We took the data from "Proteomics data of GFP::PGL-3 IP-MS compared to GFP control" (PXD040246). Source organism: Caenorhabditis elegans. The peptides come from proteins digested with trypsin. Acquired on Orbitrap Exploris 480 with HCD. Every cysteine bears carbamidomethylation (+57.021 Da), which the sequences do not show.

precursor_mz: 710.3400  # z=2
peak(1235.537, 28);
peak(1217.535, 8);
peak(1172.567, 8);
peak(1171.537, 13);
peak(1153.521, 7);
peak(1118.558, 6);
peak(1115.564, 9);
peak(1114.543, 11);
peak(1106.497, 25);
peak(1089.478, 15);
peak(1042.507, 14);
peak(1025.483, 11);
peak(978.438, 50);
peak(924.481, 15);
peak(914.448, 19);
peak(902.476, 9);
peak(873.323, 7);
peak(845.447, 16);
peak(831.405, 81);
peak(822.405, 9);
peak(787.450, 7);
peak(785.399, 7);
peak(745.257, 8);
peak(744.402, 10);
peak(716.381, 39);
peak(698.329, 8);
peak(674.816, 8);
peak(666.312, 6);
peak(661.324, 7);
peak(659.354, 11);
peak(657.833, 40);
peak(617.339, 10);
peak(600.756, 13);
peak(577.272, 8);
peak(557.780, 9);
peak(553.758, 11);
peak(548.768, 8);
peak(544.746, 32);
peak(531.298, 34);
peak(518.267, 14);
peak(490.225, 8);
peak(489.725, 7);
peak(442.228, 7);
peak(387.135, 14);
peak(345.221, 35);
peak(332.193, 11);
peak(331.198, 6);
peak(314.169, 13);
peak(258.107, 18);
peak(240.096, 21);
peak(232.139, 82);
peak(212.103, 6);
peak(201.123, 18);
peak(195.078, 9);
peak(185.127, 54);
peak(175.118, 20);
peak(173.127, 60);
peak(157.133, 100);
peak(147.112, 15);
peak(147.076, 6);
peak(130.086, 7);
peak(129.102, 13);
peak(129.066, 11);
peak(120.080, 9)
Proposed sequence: AIEQM(ox)N(deam)GQWLGR - 0.99
Mods: oxidation on M5 and deamidation on N6
Monoisotopic mass: 1418.6612 Da
Bond coverage: 11 of 11
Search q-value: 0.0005
Protein: Cytotoxic granule-associated RNA binding protein tiar-1 (tiar-1, Q95QV8)
Location: 192-203
Species: Caenorhabditis elegans
Observed mass: 1418.665 Da
Ions assigned:
- 157.133: a2
- 232.139: y2
- 831.405: y7
- 185.127: b2
- 978.438: y8
- 716.381: y6
- 345.221: y3
- 531.298: y4
- 1235.537: y10
- 1106.497: y9
- 240.096: int(EQ-H2O)
- 175.118: y1
- 914.448: y8-CH4SO
- 258.107: int(EQ)
- 1089.478: y9-NH3
- 1042.507: y9-CH4SO
- 1171.537: y10-CH4SO
- 314.169: b3
- 553.758: y9²⁺
- 659.354: y5
- 674.816: y11²⁺
- 1217.535: y10-H2O
- 490.225: y8²⁺ 13C
- 489.725: y8²⁺
- 442.228: b4